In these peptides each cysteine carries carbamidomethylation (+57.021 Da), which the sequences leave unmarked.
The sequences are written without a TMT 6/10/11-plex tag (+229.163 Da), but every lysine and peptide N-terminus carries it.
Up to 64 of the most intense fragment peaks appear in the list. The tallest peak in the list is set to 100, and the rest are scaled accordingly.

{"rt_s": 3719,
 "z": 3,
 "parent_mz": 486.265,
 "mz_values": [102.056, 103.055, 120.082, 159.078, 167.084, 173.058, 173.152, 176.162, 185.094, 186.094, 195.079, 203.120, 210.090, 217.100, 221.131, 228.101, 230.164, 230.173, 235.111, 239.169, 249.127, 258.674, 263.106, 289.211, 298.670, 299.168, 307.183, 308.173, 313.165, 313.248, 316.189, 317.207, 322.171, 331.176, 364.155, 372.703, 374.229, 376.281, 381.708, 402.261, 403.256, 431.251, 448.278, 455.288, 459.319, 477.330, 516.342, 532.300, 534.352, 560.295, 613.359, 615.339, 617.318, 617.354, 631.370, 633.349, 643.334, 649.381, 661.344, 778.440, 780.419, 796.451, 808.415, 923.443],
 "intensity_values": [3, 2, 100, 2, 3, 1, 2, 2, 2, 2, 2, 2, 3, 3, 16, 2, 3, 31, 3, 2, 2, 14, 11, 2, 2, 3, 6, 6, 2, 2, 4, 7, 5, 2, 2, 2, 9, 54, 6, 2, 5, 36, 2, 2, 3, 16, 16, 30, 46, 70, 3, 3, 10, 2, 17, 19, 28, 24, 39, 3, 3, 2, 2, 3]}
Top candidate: SGGETFDGTK (confident, 99%)
Mods: only the fixed ones
Calculated monoisotopic mass: 1455.7611 Da
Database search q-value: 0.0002
Protein's organism: Desulfitobacterium hafniense
Neutral mass: 1455.773 Da
Residues whose order the peaks leave open: none
Marked peaks: imm E at 102.056, imm F at 120.082, GT internal at 159.078, DG internal at 173.058, TF-CO internal at 221.131, y2-H2O++ at 230.164, tag ion at 230.173, FD-CO internal at 235.111, y2++ at 239.169, TF internal at 249.127, y3-H2O++ at 258.674, FD internal at 263.106, a1 at 289.211, y4-H2O++ at 316.189, b1 at 317.207, TFD internal at 364.155, b2 at 374.229, y1 at 376.281, a3 at 403.256, b3 at 431.251, y2-H2O at 459.319, y2 at 477.330, y3-H2O at 516.342, a4 at 532.300, y3 at 534.352, b4 at 560.295, y4-H2O at 631.370, a5 at 633.349, b5-H2O at 643.334, y4 at 649.381, b5 at 661.344, y5-H2O at 778.440, a6 at 780.419, y5 at 796.451, b6 at 808.415, b7 at 923.443

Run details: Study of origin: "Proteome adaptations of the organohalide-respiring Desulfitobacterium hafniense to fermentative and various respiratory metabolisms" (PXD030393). The sample comes from Desulfitobacterium hafniense DCB-2. Sample conditions: strain: DCB-2; material: cells; extract: OFF-Gel peptide fraction; fraction: 01. Proteolysis: trypsin. Spectra were acquired by HCD fragmentation; the instrument was Orbitrap Fusion Lumos.